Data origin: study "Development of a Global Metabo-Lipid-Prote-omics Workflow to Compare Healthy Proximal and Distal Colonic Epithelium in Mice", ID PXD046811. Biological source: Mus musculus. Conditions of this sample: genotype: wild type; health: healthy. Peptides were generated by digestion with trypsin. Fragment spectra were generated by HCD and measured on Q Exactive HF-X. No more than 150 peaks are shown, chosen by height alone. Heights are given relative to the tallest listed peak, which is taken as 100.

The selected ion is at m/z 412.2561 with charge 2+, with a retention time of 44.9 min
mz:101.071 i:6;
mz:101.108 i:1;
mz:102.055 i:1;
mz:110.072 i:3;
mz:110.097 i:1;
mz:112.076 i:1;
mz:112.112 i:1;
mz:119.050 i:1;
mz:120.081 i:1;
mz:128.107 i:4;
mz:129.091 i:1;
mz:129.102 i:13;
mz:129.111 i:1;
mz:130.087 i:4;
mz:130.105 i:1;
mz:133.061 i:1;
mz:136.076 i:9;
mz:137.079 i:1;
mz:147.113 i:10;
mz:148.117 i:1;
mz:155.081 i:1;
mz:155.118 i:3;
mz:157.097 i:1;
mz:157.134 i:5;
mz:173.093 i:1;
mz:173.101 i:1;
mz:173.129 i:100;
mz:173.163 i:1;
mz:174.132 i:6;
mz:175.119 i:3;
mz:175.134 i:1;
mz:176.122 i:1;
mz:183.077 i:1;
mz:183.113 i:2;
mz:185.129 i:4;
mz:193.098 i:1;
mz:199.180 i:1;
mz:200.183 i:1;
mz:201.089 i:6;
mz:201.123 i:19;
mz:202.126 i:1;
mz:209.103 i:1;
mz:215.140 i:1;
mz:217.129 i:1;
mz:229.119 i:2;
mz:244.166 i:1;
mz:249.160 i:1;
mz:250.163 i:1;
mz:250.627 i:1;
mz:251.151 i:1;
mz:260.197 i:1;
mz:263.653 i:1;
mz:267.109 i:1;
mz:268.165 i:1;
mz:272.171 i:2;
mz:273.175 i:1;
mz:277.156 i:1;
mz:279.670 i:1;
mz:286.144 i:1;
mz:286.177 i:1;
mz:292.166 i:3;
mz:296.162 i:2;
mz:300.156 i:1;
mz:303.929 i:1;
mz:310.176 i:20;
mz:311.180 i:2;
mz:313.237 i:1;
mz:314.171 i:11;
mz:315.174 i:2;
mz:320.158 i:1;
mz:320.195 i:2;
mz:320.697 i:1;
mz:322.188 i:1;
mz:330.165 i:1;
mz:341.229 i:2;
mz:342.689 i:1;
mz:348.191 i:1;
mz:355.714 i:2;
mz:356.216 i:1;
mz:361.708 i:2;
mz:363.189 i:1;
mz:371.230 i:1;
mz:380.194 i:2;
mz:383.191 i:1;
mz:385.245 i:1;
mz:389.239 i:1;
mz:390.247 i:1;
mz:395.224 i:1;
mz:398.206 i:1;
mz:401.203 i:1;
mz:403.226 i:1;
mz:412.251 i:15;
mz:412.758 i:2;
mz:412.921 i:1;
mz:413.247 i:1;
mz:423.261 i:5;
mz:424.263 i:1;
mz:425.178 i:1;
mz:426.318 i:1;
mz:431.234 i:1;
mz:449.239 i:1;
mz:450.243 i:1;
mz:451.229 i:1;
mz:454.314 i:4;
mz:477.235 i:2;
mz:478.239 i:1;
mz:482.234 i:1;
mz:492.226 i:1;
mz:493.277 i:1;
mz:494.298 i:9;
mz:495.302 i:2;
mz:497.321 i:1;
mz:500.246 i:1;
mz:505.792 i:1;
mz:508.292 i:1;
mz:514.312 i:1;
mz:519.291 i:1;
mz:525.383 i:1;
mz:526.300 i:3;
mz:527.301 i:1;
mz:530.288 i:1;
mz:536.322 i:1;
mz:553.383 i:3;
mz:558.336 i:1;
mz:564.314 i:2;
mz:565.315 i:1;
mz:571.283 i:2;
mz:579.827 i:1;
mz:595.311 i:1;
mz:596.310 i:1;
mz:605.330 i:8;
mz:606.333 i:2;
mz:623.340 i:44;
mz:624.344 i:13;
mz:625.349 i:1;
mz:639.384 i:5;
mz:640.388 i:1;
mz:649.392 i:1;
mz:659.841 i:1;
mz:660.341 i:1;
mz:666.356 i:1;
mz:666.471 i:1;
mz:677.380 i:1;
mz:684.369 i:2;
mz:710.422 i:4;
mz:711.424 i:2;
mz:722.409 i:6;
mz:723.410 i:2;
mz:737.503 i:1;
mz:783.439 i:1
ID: LALHELK [probable]
Modifications: none
Bond coverage: 6 of 6
Order not fixed by the main ion series: none
Assigned peaks:
147.113	y1
260.197	y2
389.239	y3
526.300	y4
263.653	y4^2
639.384	y5
320.195	y5^2
710.422	y6
355.714	y6^2
185.129	b2
564.314	b5
129.102	y1-H2O
130.087	y1-NH3
371.230	y3-H2O
508.292	y4-H2O
157.134	a2
536.322	a5
101.108	immonium K
102.055	immonium E
110.072	immonium H
130.105	y1-H2O+i
148.117	y1+i
320.697	y5^2+i
356.216	y6^2+i
390.247	y3+i
527.301	y4+i
565.315	b5+i
640.388	y5+i
711.424	y6+i
Likely interfering peptide: RALIVLAHSEK (3+, m/z 412.92): b3 341.229, y3 363.189, b4 454.314, y4 500.246, b5 553.383, y5 571.283, b6 666.471, y6 684.369, b7 737.503, y7 783.439